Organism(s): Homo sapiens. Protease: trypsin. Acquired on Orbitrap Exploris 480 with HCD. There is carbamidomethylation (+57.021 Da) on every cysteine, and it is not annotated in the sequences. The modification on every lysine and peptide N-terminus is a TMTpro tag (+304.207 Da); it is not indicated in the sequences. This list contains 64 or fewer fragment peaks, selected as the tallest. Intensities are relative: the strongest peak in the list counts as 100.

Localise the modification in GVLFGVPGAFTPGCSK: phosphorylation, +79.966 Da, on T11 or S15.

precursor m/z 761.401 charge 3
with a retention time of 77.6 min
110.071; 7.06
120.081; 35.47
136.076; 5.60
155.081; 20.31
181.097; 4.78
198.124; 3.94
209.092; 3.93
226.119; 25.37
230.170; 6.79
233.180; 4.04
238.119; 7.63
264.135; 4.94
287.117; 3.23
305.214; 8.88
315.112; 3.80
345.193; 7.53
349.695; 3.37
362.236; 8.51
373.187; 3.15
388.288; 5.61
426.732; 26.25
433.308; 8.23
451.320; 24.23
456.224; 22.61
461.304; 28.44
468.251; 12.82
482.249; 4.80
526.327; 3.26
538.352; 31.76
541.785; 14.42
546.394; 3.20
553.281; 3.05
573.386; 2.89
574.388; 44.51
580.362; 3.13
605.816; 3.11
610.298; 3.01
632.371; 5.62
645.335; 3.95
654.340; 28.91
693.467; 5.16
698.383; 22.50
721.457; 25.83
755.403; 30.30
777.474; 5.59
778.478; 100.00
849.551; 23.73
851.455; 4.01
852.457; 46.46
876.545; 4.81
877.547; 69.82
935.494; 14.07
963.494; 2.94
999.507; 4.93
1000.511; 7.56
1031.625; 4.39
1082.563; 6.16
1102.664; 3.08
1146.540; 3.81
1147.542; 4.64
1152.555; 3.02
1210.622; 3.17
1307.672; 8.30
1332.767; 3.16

Placement on T11 fits y5²⁺ at 426.732, y2 at 538.352 and y5 at 852.457; placement on S15 does not. The modification is on T11: GVLFGVPGAFT[+79.9663]PGCSK.

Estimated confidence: 0.99
What each peak is: 120.081 (imm F); 155.081 (int(PG)); 226.119 (int(PGA)); 305.214 (whole tag); 315.112 (int(PGC)); 349.695 (y3²⁺); 362.236 (b1); 373.187 (int(PGAF)); 426.732 (y5²⁺); 433.308 (a2); 451.320 (y1); 461.304 (b2); 468.251 (y6-H3PO4²⁺); 538.352 (y2); 541.785 (y7-H3PO4²⁺); 546.394 (a3); 574.388 (b3); 605.816 (y9-H3PO4²⁺); 654.340 (y10-H3PO4²⁺); 698.383 (y3); 721.457 (b4); 755.403 (y4); 778.478 (b5); 849.551 (a6); 852.457 (y5); 877.547 (b6); 935.494 (y6-H3PO4); 1031.625 (b8); 1082.563 (y7-H3PO4); 1102.664 (b9); 1210.622 (y9-H3PO4); 1307.672 (y10-H3PO4); 1332.767 (b11-H3PO4)